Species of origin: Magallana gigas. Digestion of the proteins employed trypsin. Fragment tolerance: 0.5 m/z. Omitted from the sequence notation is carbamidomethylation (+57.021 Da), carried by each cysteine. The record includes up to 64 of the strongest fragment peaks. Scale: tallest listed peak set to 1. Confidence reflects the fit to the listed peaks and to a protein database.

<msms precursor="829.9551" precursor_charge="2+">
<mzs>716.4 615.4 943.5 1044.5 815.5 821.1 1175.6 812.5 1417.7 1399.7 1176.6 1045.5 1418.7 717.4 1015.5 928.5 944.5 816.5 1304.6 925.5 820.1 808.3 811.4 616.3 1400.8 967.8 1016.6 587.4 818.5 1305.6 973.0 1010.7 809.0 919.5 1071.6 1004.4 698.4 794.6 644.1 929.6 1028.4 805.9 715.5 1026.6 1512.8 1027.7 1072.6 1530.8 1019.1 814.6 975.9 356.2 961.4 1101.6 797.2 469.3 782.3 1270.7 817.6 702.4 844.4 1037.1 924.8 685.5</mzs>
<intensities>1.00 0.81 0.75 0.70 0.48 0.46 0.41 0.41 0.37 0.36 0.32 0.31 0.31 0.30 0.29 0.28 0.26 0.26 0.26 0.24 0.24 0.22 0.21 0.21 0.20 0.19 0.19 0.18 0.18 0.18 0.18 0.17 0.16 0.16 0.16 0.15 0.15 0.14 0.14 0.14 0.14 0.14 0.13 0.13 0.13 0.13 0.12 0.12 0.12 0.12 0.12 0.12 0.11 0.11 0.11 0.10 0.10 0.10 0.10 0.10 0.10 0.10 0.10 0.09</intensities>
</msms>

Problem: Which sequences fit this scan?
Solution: KILECSLVTPEELK, probability 99%

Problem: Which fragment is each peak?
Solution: 615.4 -> y5 | 698.4 -> y6-18 | 716.4 -> y6 | 717.4 -> y6 iso1 | 815.5 -> y7 | 816.5 -> y7 iso1 | 821.1 -> precursor-18(2+) | 844.4 -> b7 | 925.5 -> b8-18 | 928.5 -> y8 | 929.6 -> y8 iso1 | 943.5 -> b8 | 944.5 -> b8 iso1 | 1015.5 -> y9 | 1016.6 -> y9 iso1 | 1026.6 -> b9-18 | 1044.5 -> b9 | 1045.5 -> b9 iso1 | 1175.6 -> y10 | 1176.6 -> y10 iso1 | 1270.7 -> b11 | 1304.6 -> y11 | 1305.6 -> y11 iso1 | 1399.7 -> b12 | 1400.8 -> b12 iso1 | 1417.7 -> y12 | 1418.7 -> y12 iso1 | 1512.8 -> b13 | 1530.8 -> y13

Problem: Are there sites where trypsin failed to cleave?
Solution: Yes; the enzyme missed 1, after K1.

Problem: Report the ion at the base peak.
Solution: m/z 716.4 corresponds to y6, i.e. the last 6 residues (TPEELK), charge 1+.

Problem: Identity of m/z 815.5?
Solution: mz=815.5; ion=y7; description=the last 7 residues (VTPEELK), charge 1+